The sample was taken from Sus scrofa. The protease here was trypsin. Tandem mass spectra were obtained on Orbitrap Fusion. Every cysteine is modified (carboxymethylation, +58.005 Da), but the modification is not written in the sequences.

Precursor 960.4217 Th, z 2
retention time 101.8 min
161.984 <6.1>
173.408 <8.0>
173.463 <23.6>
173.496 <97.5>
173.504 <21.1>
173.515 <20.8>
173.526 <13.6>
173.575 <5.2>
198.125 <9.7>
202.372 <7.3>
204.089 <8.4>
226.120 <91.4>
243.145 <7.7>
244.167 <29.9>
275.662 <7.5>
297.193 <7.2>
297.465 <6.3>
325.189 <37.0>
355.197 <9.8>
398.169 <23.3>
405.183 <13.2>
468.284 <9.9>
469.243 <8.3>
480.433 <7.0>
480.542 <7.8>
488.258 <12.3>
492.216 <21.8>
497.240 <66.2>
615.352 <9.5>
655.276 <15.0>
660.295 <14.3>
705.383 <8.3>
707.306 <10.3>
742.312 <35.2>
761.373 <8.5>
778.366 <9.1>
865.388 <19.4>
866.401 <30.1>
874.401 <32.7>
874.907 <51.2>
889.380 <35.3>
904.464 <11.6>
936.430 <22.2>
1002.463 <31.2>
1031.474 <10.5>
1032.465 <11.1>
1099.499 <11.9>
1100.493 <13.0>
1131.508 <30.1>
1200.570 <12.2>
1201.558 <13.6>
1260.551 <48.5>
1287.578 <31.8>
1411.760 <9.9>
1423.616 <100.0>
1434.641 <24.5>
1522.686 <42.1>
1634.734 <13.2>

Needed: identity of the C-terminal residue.
K = lysine.

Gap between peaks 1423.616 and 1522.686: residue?
A residue mass of 99.068, that of valine (V), matches the observed gap of 99.070.

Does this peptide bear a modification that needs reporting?
Nope.

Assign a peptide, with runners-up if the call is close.
GDPQVYEELFSYSCPK - near certain, 99%

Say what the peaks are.
1423.616: y11
226.120: internal PQ
497.240: b5
874.907: y14²⁺ M+1
1260.551: y10
1522.686: y12
325.189: internal PQV
889.380: y7
742.312: y6
874.401: y14²⁺
1002.463: y8
1131.508: y9
244.167: y2
398.169: b4
492.216: y4
655.276: y5
405.183: y3
1031.474: b9
198.125: internal PQ-CO
469.243: a5
Likely co-fragmented peptide: TLASLFSTYASAEADSGTK [z=2] - y8 778.366, y10 936.430, y11 1099.499, y13 1287.578, y14 1434.641